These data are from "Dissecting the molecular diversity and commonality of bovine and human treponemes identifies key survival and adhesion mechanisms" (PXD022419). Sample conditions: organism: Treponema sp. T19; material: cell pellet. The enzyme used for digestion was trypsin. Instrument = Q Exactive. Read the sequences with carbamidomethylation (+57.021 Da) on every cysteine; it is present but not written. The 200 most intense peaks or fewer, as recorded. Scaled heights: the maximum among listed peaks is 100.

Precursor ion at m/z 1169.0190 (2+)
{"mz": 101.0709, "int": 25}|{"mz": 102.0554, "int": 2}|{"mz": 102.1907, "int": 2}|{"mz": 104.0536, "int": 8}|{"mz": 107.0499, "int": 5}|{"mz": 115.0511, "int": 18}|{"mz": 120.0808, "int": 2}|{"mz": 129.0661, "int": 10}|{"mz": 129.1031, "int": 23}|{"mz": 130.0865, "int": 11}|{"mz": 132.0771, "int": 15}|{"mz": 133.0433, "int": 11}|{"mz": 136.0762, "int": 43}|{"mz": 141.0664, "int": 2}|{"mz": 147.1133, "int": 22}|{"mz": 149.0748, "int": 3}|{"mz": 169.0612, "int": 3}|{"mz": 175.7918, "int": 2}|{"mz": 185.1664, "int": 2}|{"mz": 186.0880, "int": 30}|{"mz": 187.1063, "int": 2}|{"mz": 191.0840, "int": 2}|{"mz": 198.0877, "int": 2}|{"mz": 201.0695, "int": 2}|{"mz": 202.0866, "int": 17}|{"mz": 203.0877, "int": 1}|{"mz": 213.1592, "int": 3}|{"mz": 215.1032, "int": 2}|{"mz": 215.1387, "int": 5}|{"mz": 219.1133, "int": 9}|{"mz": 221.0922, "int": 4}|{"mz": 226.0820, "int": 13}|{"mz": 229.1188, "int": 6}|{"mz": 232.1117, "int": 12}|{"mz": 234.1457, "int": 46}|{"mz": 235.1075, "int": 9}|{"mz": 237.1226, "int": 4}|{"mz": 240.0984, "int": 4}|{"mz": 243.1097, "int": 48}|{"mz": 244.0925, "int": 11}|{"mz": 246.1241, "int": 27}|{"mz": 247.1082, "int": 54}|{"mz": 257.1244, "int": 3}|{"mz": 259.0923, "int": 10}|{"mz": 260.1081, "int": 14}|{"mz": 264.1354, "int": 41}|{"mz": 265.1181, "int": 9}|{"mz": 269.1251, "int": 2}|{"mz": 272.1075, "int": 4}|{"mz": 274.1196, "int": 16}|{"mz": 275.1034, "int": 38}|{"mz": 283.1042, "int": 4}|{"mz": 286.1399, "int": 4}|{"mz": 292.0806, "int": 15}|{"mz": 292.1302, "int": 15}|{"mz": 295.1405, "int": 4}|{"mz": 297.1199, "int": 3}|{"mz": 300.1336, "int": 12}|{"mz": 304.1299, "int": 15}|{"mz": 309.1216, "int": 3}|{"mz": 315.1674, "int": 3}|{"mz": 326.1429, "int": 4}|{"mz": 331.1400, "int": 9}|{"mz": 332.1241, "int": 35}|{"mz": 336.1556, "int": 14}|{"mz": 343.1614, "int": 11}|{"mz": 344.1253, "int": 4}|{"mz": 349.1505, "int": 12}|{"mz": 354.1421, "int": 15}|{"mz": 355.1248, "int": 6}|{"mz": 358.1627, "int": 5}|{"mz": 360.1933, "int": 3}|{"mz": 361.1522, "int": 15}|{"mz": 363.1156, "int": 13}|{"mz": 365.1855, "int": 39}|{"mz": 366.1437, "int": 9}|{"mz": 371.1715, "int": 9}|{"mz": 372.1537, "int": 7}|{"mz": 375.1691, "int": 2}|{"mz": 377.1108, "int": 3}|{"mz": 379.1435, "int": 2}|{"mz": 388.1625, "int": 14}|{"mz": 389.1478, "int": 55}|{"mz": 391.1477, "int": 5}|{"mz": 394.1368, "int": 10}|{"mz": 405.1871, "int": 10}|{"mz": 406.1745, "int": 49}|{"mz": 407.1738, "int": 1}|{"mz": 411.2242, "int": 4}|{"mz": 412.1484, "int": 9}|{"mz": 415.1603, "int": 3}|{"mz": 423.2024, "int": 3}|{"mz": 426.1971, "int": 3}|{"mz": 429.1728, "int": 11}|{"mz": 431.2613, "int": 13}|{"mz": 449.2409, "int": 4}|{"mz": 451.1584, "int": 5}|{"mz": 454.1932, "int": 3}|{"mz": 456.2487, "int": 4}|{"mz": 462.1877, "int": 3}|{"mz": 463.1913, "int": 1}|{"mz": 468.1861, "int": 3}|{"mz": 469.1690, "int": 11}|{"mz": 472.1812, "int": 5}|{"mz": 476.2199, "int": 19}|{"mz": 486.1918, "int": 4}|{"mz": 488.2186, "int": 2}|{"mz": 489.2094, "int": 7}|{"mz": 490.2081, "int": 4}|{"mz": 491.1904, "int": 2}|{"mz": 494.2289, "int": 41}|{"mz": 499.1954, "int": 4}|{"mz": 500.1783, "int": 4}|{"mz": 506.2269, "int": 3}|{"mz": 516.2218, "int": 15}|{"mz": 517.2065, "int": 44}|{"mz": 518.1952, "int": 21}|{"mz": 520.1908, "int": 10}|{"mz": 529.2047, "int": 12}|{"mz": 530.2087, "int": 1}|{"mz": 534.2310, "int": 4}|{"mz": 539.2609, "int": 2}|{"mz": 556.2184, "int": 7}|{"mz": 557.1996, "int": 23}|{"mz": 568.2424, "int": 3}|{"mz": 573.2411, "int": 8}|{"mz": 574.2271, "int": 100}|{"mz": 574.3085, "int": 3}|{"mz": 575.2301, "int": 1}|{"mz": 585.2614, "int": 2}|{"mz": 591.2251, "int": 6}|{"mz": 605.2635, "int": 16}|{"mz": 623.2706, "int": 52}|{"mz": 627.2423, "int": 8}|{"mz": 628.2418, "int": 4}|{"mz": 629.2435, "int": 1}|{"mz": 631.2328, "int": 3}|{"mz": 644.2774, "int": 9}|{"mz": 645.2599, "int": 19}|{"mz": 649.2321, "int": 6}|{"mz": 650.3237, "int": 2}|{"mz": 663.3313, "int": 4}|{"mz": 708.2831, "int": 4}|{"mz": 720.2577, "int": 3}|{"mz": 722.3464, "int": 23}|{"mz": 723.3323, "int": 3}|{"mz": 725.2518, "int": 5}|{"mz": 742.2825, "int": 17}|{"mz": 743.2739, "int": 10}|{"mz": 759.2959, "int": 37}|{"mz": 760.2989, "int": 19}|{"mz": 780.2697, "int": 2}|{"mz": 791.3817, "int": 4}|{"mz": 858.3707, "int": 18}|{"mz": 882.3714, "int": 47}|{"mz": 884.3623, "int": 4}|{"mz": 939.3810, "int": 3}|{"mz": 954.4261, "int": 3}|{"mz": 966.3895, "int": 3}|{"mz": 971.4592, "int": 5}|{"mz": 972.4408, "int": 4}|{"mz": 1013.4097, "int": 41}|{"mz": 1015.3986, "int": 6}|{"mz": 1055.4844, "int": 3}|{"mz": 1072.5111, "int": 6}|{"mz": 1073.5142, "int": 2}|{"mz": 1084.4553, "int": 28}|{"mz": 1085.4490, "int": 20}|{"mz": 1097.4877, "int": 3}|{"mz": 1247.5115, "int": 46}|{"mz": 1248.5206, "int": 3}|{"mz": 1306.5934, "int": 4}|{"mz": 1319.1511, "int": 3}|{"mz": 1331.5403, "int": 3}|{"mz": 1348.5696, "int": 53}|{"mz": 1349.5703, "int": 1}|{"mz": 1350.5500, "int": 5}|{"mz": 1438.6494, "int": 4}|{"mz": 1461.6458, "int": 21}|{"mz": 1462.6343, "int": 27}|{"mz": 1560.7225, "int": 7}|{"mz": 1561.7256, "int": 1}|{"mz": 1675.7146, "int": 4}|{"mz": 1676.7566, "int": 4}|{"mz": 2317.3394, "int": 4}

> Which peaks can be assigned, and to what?
147.11 [y1 +K]; 234.15 [y2 +S]; 365.19 [y3 +M]; 494.23 [y4 +E]; 623.27 [y5 +E]; 722.35 [y6 +V]; 882.37 [y7 +C]; 1013.41 [y8 +M]; 1084.46 [y9 +A]; 1247.51 [y10 +Y]; 1348.57 [y11 +T]; 1461.65 [y12 +L]; 1560.72 [y13 +V]; 292.13 [b2 +QY]; 349.15 [b3 +G]; 406.17 [b4 +G]; 534.23 [b5 +Q]; 129.10 [y1-H2O]; 130.09 [y1-NH3]; 476.22 [y4-H2O]; 605.26 [y5-H2O]; 1331.54 [y11-NH3]; 274.12 [b2-H2O]; 275.10 [b2-NH3]; 331.14 [b3-H2O]; 332.12 [b3-NH3]; 388.16 [b4-H2O]; 389.15 [b4-NH3]; 516.22 [b5-H2O]; 517.21 [b5-NH3]; 573.24 [b6-H2O]; 574.23 [b6-NH3]; 644.28 [b7-H2O]; 645.26 [b7-NH3]; 759.30 [b8-H2O]; 858.37 [b9-H2O]; 971.46 [b10-H2O]; 972.44 [b10-NH3]; 1072.51 [b11-H2O]; 1306.59 [b13-H2O]; 1438.65 [b14-NH3]; 101.07 [a1]; 264.14 [a2]; 115.05 [internal GG]; 129.07 [internal GA]; 185.17 [internal VL-CO]; 186.09 [internal GQ]; 187.11 [internal DV-CO]; 213.16 [internal VL]; 215.10 [internal DV]; 215.14 [internal LT]; 221.09 [internal YG]; 229.12 [internal VE]; 232.11 [internal CV-CO]; 235.11 [internal YA]; 237.12 [internal TY-CO]; 243.11 [internal GGQ]; 244.09 [internal GAD]; 247.11 [internal TY-H2O]; 257.12 [internal QGA]; 259.09 [internal EE]; 260.11 [internal CV]; 265.12 [internal TY]; 286.14 [internal ADV]; 292.08 [internal MC]; 300.13 [internal GGQG]; 336.16 [internal TYA]; 343.16 [internal GADV]; 358.16 [internal VEE]; 363.12 [internal AMC]; 372.15 [internal QGAD]; 391.15 [internal MCV]; 449.24 [internal LTYA]; 462.19 [internal AMCV]; 518.20 [internal CVEE]; 520.19 [internal MCVE]; 102.06 [E immonium]; 104.05 [M immonium]; 133.04 [C(cam) immonium]; 136.08 [Y immonium]; 407.17 [b4 M+1]; 463.19 [internal AMCV M+1]; 575.23 [b6-NH3 M+1]; 760.30 [b8-H2O M+1]; 1073.51 [b11-H2O M+1]; 1248.52 [y10 M+1]; 1349.57 [y11 M+1]; 1561.73 [y13 M+1]

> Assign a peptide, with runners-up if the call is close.
QYGGQGADVLTYAMCVEEMSK, confident, 99%

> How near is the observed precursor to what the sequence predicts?
The mass error is +4.8 ppm, as the calculated m/z is 1169.0134.